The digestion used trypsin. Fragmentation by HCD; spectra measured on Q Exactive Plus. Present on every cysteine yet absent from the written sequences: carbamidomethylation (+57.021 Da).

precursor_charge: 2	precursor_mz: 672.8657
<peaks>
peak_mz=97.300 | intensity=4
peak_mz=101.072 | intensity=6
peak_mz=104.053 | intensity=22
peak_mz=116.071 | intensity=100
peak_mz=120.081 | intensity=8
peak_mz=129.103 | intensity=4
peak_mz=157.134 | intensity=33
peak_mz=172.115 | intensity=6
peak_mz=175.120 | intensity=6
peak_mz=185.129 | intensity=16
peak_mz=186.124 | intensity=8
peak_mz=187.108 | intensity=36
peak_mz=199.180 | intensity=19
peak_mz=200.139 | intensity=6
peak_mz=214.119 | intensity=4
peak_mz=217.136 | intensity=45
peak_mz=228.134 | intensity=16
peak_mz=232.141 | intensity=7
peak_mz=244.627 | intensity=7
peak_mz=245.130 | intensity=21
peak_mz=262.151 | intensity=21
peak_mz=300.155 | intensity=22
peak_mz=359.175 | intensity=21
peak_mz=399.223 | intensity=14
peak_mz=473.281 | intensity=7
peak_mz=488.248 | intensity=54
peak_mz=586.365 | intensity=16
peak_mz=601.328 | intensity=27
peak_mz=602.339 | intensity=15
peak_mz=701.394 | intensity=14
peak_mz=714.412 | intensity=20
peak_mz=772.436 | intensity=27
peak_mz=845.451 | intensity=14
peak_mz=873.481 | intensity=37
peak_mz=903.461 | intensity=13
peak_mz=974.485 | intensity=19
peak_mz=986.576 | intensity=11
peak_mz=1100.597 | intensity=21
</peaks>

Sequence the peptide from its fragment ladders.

Precursor m/z 672.8657, charge 2+, neutral mass 1343.717 Da.

y ladder, read from the C-terminal end, beginning with water plus a proton (19.018):
y1 175.120: +156.102 = R
y2 232.141: +57.021 = G
y4 473.281: +241.140 = a gap that could be L/I + Q
y5 586.365: +113.084 = L/I
y6 701.394: +115.029 = D
y7 772.436: +71.042 = A
y8 873.481: +101.045 = T
y9 986.576: +113.095 = L/I
Spacing between the final y ion and MH+: 358.15 = residues not identified by this step

The b ions, taken from the N-terminus, build up from a proton (1.007):
b2 245.130: +244.123 = a gap that could be F + P, or L/I + M
b3 359.175: +114.045 = N

Putting the steps together: <244.123>NLTADL<241.140>GR. This is not a full sequence. Any L could be I.

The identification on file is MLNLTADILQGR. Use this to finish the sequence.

Gap 244.123 -> ML (244.125)
Gap 241.140 -> LQ (241.143)
Its calculated mass is 1343.723 Da, and the precursor gives 1343.717.

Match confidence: 90%
Ions assigned: y1 175.120, y2 232.141, y4 473.281, y5 586.365, y6 701.394, y7 772.436, y8 873.481, y9 986.576, y10 1100.597, b2 245.130, b3 359.175, a2 217.136, int. ADI 300.155, imm. Q 101.072, imm. M 104.053